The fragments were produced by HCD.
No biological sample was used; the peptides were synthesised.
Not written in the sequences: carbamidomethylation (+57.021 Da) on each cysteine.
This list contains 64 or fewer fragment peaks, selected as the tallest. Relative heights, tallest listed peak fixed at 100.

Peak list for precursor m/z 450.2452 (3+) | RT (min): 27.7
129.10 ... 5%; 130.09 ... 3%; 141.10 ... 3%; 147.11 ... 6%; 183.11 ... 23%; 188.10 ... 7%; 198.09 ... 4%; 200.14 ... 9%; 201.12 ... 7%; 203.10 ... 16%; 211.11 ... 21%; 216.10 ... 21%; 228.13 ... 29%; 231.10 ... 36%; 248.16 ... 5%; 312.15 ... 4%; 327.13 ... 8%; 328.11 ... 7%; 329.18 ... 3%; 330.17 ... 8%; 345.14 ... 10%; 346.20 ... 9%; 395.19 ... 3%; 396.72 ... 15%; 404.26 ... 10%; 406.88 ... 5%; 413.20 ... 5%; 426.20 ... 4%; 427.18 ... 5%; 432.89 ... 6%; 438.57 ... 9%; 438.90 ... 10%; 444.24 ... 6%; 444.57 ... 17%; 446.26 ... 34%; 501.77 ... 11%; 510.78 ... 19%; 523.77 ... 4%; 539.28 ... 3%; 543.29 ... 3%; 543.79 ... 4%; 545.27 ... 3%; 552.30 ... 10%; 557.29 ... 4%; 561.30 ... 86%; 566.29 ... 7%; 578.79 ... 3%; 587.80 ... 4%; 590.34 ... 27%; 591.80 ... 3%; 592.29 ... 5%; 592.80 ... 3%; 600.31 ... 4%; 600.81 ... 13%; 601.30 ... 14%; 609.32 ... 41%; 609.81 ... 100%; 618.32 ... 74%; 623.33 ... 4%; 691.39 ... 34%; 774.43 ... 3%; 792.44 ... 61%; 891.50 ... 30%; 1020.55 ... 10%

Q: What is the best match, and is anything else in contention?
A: LNTEVTTWRTK 99%

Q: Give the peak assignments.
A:
129.10	y_1-H2O+
130.09	y_1-NH3+
147.11	y_1+
183.11	internal VT-H2O
188.10	internal NT-CO
198.09	internal NT-H2O
200.14	a_2+
201.12	internal VT
203.10	internal TT
211.11	b_2-NH3+
216.10	internal NT
228.13	b_2+
231.10	internal TE
248.16	y_2+
312.15	b_3-NH3+
327.13	internal NTE-H2O
329.18	b_3+
330.17	internal TEV
345.14	internal NTE
346.20	y_5++
396.72	y_6++
404.26	y_3+
444.24	precursor-H2O+++
444.57	precursor-NH3+++
446.26	y_7++
501.77	y_8-H2O++
510.78	y_8++
539.28	b_5-H2O+
552.30	y_9-H2O++
557.29	b_5+
561.30	y_9++
590.34	y_4+
609.32	y_10-H2O++
609.81	y_10-NH3++
618.32	y_10++
691.39	y_5+
774.43	y_6-H2O+
792.44	y_6+
891.50	y_7+
1020.55	y_8+

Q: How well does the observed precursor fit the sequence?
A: Compared with the calculated m/z (450.2455), the error amounts to -0.7 ppm.

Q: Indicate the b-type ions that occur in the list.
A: b2, b3 and b5.

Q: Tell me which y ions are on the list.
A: y1, y2, y3, y4, y5, y6, y7, y8, y9 and y10.

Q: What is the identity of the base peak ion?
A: Peak at m/z 609.81, assigned y_10-NH3++: the last 10 residues (NTEVTTWRTK), charge 2+ after loss of ammonia.